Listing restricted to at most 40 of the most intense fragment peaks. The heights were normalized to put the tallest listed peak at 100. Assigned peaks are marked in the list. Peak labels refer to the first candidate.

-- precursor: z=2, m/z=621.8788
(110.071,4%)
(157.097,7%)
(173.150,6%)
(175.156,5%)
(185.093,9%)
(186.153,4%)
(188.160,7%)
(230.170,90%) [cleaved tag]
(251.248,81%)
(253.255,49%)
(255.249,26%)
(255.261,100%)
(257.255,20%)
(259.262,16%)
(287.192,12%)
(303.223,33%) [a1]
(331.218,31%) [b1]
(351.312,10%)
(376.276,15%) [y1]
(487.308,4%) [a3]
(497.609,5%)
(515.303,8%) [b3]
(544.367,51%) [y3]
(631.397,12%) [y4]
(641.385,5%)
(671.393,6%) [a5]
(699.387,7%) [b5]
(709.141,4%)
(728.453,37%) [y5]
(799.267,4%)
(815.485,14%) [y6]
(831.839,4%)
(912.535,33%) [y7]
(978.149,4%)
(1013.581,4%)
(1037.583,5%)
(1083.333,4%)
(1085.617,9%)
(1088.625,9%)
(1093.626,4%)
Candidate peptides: {"(tmt)-TPSPSPAK(tmt)": 0.99}
Mods: a TMT 6/10/11-plex tag on the N-terminus and a TMT 6/10/11-plex tag on K8 | Formula: C50[13C]8H97N11[15N]2O16 | Monoisotopic mass: 1241.7385 Da | Precursor mass error: +3.6 ppm | Cleavages seen: 6 of 7 | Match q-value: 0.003 | Protein match: Endonuclease/exonuclease/phosphatase domain-containing protein (MGAL_10B017030, A0A8B6C964) | Position in protein: 196-203 | Organism: Mytilus galloprovincialis | Observed mass: 1241.743 Da

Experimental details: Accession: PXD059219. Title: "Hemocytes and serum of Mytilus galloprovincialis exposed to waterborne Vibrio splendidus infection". The sample originates from Mytilus galloprovincialis. Recorded for this sample: run type: fraction series; material: hemocytes; tmt mix: 5 control and 5 Vibrio splendidus infected pools; fraction: high pH fraction 5. Cleaved with trypsin. Spectrometer: LTQ Orbitrap Elite.